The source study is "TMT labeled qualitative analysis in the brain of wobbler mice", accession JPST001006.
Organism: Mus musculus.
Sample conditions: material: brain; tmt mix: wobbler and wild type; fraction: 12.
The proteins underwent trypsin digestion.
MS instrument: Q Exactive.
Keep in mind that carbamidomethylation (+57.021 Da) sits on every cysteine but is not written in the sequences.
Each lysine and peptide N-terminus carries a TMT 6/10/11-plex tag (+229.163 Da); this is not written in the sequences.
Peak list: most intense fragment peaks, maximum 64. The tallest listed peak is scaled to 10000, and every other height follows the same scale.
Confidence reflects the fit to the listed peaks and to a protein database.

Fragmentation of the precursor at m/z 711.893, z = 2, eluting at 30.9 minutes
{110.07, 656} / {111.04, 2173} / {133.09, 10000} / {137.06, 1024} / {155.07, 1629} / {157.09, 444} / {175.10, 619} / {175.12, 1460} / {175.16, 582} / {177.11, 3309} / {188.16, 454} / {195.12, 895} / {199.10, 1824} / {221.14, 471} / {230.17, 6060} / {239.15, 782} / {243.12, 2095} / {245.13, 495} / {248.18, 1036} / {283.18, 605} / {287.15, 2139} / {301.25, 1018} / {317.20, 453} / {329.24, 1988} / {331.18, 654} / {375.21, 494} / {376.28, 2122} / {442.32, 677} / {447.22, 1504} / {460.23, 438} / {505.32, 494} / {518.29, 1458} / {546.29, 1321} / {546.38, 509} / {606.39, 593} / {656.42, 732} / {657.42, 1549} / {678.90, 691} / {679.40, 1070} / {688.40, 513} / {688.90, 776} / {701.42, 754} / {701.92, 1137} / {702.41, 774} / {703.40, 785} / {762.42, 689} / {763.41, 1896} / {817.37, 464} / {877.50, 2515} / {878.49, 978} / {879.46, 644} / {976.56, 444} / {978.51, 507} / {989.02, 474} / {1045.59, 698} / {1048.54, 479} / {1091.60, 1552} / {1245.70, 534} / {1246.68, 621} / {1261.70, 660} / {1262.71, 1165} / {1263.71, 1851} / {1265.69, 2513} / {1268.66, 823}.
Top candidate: GCVPQFEK, 0.90
Chemical formula: C58[13C]8H105N13[15N]2O17S
Cleavages seen: 4 of 7
Species: Mus musculus
Residues the ladder does not order: G1-C2, P4-F6
Annotation: cleaved tag (230.17) | y1 (376.28) | b2 (447.22) | y2 (505.32) | a3 (518.29) | b3 (546.29) | y4-NH3 (763.41) | y5 (877.50) | y6 (976.56)